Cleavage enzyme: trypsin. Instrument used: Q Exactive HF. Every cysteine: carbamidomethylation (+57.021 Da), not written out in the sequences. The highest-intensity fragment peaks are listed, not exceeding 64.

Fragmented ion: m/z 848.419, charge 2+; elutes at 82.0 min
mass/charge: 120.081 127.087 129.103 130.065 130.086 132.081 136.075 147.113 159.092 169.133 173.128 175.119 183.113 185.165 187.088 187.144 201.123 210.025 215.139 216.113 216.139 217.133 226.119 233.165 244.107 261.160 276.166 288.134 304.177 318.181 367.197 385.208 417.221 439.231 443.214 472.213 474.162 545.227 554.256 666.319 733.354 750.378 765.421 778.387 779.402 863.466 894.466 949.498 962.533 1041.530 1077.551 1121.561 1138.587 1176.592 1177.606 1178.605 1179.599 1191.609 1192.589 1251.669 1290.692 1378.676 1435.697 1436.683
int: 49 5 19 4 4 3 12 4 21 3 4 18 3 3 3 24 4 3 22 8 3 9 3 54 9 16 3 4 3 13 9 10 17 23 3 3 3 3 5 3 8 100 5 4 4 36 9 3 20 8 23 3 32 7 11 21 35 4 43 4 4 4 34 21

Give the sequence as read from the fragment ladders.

A neutral mass of 1694.823 Da follows from the precursor at m/z 848.419 with charge 2+.

y series (read from the C-terminus; start 19.018, water plus a proton):
y1 175.119: +156.101 = R
y2 276.166: +101.047 = T
y3 439.231: +163.065 = Y
y4 554.256: +115.025 = D
y6 750.378: +196.122 = possibly P + V (order not shown)
y7 863.466: +113.088 = L/I
y8 962.533: +99.067 = V
y9 1077.551: +115.018 = D
y10 1192.589: +115.038 = D
y11 1378.676: +186.087 = W
y12 1435.697: +57.021 = G
From the final y ion to the whole peptide (MH+): 260.13 = possibly F + L/I, or L/I + M(+15.99), or P + Y (order not shown)

The b series is read from the N-terminus and starts from a proton (1.007):
b2 261.160: +260.153 = possibly F + L/I (order not shown)
b3 318.181: +57.021 = G

Combined: [260.153 Da]GWDDVL[196.122 Da]DYTR. These steps give only the mass of each gap. Read L as L or I.

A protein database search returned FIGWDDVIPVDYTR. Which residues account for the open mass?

FI weighs 260.152, for the gap of 260.153.
PV weighs 196.121, for the gap of 196.122.
Whole peptide: calculated 1694.830 Da, measured 1694.823.

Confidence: 99%
Identified fragments:
* 750.378 = y6
* 233.165 = a2
* 120.081 = immonium F
* 1192.589 = y10
* 863.466 = y7
* 1435.697 = y12
* 439.231 = y3
* 1077.551 = y9
* 159.092 = immonium W
* 962.533 = y8
* 175.119 = y1
* 261.160 = b2
* 318.181 = b3
* 136.075 = immonium Y
* 244.107 = int. GW
* 733.354 = y6-NH3
* 216.113 = int. GW-CO
* 554.256 = y4
* 1378.676 = y11
* 474.162 = int. GWDD
* 276.166 = y2
* 443.214 = int. DDVI